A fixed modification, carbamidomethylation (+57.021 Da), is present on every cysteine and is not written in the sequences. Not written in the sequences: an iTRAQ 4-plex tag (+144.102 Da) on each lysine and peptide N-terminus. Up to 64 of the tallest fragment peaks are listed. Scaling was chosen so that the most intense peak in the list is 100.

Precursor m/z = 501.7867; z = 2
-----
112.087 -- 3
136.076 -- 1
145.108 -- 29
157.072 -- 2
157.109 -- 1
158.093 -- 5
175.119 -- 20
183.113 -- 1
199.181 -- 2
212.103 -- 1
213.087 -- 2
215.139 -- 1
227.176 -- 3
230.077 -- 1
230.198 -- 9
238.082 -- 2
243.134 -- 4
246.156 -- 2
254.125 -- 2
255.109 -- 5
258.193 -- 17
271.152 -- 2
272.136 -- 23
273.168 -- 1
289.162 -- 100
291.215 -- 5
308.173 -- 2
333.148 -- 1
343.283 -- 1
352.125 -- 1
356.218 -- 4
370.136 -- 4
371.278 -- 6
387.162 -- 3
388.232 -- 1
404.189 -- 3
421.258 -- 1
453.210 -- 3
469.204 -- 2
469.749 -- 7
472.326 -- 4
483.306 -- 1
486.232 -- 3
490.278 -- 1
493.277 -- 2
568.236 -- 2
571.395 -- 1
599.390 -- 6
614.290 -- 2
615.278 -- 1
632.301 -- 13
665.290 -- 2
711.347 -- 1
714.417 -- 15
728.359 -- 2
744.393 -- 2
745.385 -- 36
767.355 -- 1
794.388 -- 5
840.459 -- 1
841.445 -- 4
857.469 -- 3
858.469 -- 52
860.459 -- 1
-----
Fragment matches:
175.12,y(1)
289.16,y(2)
404.19,y(3)
632.30,y(5)
745.39,y(6)
258.19,b(1)
371.28,b(2)
599.39,b(4)
714.42,b(5)
157.11,y(1)-18
158.09,y(1)-17
271.15,y(2)-18
272.14,y(2)-17
387.16,y(3)-17
486.23,y(4)-17
614.29,y(5)-18
615.28,y(5)-17
728.36,y(6)-17
230.20,a(1)
343.28,a(2)
472.33,a(3)
571.40,a(4)
493.28,prec-17^2
215.14,int. LE-28
230.08,int. DN
243.13,int. LE
112.09,imm R-17
145.11,cleaved tag
Proposed peptide: LLEVDNR - 99%
Mods: only the fixed ones
Chemical formula: C40[13C]3H75N12[15N]O14
Monoisotopic mass: 1001.5627 Da
Observed mass: 1001.559 Da
Residues the ladder does not order: E3-V4

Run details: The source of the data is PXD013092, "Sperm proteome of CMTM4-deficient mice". The sample analysed here came from Mus musculus. Experimental condition: material: sperm; itraq mix: Cmtm4 knockout and wild type. The peptides result from digestion with trypsin. Mass spectrometer: Q Exactive.